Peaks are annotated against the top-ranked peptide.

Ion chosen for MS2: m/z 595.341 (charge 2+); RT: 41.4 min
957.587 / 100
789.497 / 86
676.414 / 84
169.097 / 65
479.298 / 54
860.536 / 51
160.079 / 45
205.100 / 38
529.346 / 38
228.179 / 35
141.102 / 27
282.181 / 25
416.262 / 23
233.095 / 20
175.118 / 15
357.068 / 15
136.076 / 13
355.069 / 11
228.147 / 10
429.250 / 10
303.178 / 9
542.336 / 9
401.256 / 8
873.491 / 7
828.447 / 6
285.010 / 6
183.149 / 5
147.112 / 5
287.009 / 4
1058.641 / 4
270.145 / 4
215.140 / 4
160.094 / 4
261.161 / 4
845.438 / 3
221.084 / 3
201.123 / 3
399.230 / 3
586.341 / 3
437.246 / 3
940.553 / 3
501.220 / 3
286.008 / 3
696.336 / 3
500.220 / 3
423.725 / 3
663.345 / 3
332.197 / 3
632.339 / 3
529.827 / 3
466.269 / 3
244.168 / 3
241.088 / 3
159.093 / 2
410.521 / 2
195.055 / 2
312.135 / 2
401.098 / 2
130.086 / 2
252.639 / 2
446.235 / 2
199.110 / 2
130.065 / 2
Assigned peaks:
* 175.12 = y1 +R
* 303.18 = y2 +Q
* 416.26 = y3 +L
* 529.35 = y4 +L
* 676.41 = y5 +F
* 789.50 = y6 +L
* 860.54 = y7 +A
* 957.59 = y8 +P
* 479.30 = y8^2
* 1058.64 = y9 +T
* 529.83 = y9^2
* 233.10 = b2 +MT
* 399.23 = y3-17
* 940.55 = y8-17
* 312.14 = b3-18
* 205.10 = a2
* 586.34 = precursor-18^2
* 141.10 = int PA-28
* 169.10 = int PA
* 199.11 = int TP
* 261.16 = int LF
* 270.15 = int TPA
* 282.18 = int PAL
* 332.20 = int ALF
* 429.25 = int PALF
* 542.34 = int PALFL
Putative peptide: MTPALFLLQR
Match confidence: very strong
Modifications: none | Neutral mass: 1188.667 Da | Order taken from the database: none

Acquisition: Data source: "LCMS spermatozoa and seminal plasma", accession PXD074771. Sample organism: Equus caballus. Sample details: material: spermatozoa (semen pellet). Cleavage enzyme: trypsin. Spectra from Q Exactive HF, fragmentation method HCD.